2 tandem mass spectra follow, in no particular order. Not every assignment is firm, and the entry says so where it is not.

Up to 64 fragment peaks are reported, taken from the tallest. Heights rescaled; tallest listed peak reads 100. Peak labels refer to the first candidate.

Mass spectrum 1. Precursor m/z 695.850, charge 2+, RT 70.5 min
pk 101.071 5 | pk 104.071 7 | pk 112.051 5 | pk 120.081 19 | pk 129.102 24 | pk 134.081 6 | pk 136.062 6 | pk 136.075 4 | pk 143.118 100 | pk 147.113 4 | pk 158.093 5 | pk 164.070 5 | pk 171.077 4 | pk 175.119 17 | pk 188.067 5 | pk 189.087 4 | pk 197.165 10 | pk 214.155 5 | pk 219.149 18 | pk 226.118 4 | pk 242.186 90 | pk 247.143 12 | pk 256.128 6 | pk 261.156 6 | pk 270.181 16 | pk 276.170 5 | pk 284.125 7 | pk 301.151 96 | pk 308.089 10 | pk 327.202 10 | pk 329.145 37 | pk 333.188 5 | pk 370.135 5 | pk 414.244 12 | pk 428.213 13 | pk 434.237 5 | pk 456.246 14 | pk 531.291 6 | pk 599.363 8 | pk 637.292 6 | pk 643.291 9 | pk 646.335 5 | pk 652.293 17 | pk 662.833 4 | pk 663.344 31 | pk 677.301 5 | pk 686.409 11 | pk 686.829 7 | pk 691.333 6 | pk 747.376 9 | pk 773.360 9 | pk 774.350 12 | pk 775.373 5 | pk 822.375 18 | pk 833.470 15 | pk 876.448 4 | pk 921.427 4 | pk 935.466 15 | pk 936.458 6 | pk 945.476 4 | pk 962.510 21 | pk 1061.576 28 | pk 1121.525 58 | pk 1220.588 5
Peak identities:
* 175.119 = y1
* 276.170 = y2
* 333.188 = y3
* 434.237 = y4
* 691.333 = y6
* 822.375 = y7
* 935.466 = y8
* 1121.525 = y10
* 1220.588 = y11
* 270.181 = b2
* 327.202 = b3
* 456.246 = b4
* 158.093 = y1-17
* 143.118 = a1
* 242.186 = a2
* 101.071 = imm Q
Hits:
1. [Carbamidomethyl]-LVGEIMQETGTR (fair, 80%)
2. other (speculative, 20%)

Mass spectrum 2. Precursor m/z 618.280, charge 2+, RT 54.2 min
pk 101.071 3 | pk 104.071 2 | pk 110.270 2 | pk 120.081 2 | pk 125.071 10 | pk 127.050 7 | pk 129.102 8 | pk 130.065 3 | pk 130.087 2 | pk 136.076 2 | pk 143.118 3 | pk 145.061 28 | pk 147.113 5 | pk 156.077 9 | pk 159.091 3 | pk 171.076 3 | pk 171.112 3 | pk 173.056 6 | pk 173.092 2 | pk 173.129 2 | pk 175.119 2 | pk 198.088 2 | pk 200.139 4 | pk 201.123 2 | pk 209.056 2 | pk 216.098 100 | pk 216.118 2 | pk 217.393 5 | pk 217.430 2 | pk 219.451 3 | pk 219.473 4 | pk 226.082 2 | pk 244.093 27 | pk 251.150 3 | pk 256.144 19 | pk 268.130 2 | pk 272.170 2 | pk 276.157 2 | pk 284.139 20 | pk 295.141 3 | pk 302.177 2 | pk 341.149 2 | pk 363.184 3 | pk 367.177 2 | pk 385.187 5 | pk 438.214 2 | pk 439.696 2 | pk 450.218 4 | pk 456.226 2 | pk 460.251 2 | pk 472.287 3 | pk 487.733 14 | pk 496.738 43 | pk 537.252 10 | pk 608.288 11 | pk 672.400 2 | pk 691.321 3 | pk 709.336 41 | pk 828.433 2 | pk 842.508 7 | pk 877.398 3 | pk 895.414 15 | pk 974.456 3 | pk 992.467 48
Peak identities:
* 147.113 = y1
* 276.157 = y2
* 363.184 = y3
* 450.218 = y4
* 537.252 = y5
* 608.288 = y6
* 709.336 = y7
* 895.414 = y8
* 992.467 = y9
* 496.738 = y9(2+)
* 173.056 = b1
* 244.093 = b2
* 341.149 = b3
* 129.102 = y1-18
* 130.087 = y1-17
* 691.321 = y7-18
* 877.398 = y8-18
* 439.696 = y8-17(2+)
* 974.456 = y9-18
* 487.733 = y9-18(2+)
* 226.082 = b2-18
* 145.061 = a1
* 216.098 = a2
* 173.092 = internal TA
* 256.144 = internal PW-28
* 284.139 = internal PW
* 367.177 = internal PWT-18
* 385.187 = internal PWT
* 456.226 = internal APWT
* 159.091 = imm W
Hits:
1. [Carbamidomethyl]-DAPWTASSSEK (tentative, 60%)
2. D[Carbamidomethyl]APWTASSSEK (speculative, 25%)
Species: Homo sapiens

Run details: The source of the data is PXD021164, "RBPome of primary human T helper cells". This one is from Homo sapiens. The protease used was trypsin. Fragment spectra were generated by HCD and measured on Q Exactive HF.